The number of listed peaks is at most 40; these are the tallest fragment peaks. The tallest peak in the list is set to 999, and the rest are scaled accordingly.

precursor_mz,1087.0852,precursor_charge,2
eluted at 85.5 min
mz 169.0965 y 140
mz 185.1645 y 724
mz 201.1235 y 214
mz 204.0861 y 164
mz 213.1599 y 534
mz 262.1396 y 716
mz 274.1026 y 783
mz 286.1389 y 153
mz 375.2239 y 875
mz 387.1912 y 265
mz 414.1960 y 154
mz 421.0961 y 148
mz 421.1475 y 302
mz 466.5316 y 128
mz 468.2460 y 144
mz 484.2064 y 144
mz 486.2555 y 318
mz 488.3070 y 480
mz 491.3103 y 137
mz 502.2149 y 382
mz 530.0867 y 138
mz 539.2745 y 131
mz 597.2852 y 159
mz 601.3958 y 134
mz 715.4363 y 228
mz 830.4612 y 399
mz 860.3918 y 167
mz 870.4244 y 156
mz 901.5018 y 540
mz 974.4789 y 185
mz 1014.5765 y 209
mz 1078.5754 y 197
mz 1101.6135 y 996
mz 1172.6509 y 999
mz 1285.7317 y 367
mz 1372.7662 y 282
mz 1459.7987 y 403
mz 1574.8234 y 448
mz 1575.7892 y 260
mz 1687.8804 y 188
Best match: VITGDLDSSLASLADNLIIDK (confident)
Modifications: none; Calculated monoisotopic mass: 2172.1525 Da; Bonds covered: 16 of 20; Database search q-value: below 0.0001; Protein match: Phosphatidylinositol-binding clathrin assembly protein LAP (LOC103516095, A0A1S3DCN5); Location: 488-508; Taxon: Diaphorina citri; Neutral mass: 2172.156 Da; Order not fixed by the main ion series: V1-I2, T3-D5, D20-K21
Fragment matches:
mz,ion
185.1645,a2
201.1235,internal SL
213.1599,b2
262.1396,y2
274.1026,internal TGD
286.1389,internal GDL
375.2239,y3
414.1960,internal LADN
468.2460,b5-H2O
486.2555,b5
488.3070,y4
601.3958,y5
715.4363,y6
830.4612,y7
870.4244,b9-H2O
901.5018,y8
1014.5765,y9
1078.5754,p-NH3++
1101.6135,y10
1172.6509,y11
1285.7317,y12
1372.7662,y13
1459.7987,y14
1574.8234,y15

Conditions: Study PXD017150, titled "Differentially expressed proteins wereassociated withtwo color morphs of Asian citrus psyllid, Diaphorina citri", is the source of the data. The sample analysed here came from Diaphorina citri. enzyme=trypsin. Run on Q Exactive.